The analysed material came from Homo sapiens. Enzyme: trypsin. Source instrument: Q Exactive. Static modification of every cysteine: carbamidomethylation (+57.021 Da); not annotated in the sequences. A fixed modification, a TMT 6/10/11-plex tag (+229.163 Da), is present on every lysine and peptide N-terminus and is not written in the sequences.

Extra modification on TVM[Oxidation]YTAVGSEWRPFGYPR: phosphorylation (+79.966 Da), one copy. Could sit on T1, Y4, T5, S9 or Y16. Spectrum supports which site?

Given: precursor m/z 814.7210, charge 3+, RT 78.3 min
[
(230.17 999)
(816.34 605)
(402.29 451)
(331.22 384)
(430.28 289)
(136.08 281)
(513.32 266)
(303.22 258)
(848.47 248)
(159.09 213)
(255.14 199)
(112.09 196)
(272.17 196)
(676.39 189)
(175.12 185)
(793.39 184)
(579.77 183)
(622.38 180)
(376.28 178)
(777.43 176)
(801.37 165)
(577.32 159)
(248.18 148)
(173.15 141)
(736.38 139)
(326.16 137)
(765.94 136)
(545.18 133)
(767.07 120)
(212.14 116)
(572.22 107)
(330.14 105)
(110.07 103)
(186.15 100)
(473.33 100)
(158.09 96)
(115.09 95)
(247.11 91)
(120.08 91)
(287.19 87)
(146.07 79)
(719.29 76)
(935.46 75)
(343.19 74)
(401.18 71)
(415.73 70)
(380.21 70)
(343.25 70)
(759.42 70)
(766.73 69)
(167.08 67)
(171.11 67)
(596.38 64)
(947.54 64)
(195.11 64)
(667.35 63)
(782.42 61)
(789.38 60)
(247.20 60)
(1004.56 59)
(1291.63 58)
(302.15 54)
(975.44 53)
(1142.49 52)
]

Localization to Y16 is in line with y4+ at 572.22, y8++ at 579.77 and y6+ at 816.34; localization to S9 is not. Agreement with y8++ at 579.77, y13++ at 801.37 and y6+ at 816.34 is found for Y16 but not for T5. Looking at y8++ at 579.77, y13++ at 801.37 and y6+ at 816.34, the match is with Y16, not with Y4. The modification is assigned to Y16: TVM[Oxidation]YTAVGSEWRPFGY[Phospho]PR.

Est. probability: 0.99
Annotated peaks:
- 112.09: imm R-NH3
- 120.08: imm F
- 136.08: imm Y
- 158.09: y1-NH3+
- 159.09: imm W
- 171.11: int. AV
- 175.12: y1+
- 230.17: whole tag
- 247.11: int. VM[Oxidation]
- 255.14: y2-NH3+
- 272.17: y2+
- 302.15: int. PFG
- 303.22: a1+
- 331.22: b1+
- 343.19: int. WR
- 402.29: a2+
- 430.28: b2+
- 513.32: b3-CH4SO+
- 545.18: int. PFGY[Phospho]
- 572.22: y4+
- 577.32: b3+
- 579.77: y8++
- 676.39: b4-CH4SO+
- 719.29: y5+
- 777.43: b5-CH4SO+
- 793.39: p-CH4SO+++
- 801.37: y13++
- 816.34: y6+
- 848.47: b6-CH4SO+
- 947.54: b7-CH4SO+
- 1004.56: b8-CH4SO+